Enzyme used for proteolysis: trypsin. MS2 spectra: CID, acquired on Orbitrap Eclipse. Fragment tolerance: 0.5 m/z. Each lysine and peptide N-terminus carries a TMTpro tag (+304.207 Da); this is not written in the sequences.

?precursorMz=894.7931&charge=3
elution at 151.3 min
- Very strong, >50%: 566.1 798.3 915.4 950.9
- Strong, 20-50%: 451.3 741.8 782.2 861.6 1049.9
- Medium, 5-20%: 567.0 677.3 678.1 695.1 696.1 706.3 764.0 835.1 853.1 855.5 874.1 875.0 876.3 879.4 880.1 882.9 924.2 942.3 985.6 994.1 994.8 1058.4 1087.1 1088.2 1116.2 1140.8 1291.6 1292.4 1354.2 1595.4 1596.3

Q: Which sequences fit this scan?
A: QYTTLNDDVGAIYAASEDK 99%

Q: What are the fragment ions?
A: y_1 451.3, y_2 566.1, y_2 isotope 567.0, y_3-H2O 677.3, y_3 695.1, y_3 isotope 696.1, b_10 2+ 706.3, b_11 2+ 741.8, y_4 782.2, b_4 or b_12 2+ 798.3, y_5-H2O 835.1, y_5 853.1, b_13 2+ 880.1, b_14 2+ 915.4, y_6 924.2, b_15 2+ 950.9, b_16-H2O 2+ 985.6, b_16 2+ 994.8, b_17-H2O 2+ 1049.9, b_18 2+ or y_18-H2O 2+ 1116.2

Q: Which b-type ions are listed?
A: b10, b11, b13, b14, b15 and b16.

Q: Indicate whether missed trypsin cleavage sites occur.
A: No, none.

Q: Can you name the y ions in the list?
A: y1, y2, y3, y4, y5 and y6.